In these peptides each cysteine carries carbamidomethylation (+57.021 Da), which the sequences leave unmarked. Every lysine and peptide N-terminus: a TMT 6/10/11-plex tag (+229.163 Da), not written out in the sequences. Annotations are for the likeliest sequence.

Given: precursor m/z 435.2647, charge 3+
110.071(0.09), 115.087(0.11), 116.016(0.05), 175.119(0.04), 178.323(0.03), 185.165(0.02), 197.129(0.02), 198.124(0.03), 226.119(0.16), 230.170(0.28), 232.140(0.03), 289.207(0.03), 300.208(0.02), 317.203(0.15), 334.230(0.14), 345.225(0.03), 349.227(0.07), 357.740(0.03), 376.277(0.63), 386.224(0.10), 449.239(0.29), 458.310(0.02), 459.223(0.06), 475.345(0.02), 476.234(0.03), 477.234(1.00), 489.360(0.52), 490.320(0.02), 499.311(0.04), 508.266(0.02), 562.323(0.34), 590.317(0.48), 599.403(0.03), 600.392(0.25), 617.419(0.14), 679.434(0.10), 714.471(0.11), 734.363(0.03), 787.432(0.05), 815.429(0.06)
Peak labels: 376.28 -> y1 +K, 489.36 -> y2 +I, 617.42 -> y3 +Q, 714.47 -> y4 +P, 357.74 -> y4^2, 317.20 -> b1 +S, 477.23 -> b2 +C, 590.32 -> b3 +L, 815.43 -> b5 +PQ, 600.39 -> y3-NH3, 349.23 -> y4-NH3^2, 459.22 -> b2-H2O, 289.21 -> a1, 449.24 -> a2, 562.32 -> a3, 787.43 -> a5, 198.12 -> internal-PQ-CO, 226.12 -> internal-PQ, 230.17 -> tag ion
Proposed peptide: SCLPQIK (confidence 98%)
Modifications: only the fixed ones
Chemical formula: C52[13C]8H104N12[15N]2O15S
Calculated mass: 1302.7735 Da
Precursor error: -1.0 ppm
Explained intensity: 82%
Species: Homo sapiens
Precursor neutral mass: 1302.772 Da

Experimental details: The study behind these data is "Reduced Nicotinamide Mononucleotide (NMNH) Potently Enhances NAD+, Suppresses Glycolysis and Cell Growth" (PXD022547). Material from Homo sapiens was analysed. Sample conditions: material: cultured cells. The digesting enzyme was trypsin. Mass spectrometer Orbitrap Fusion Lumos, fragmentation HCD.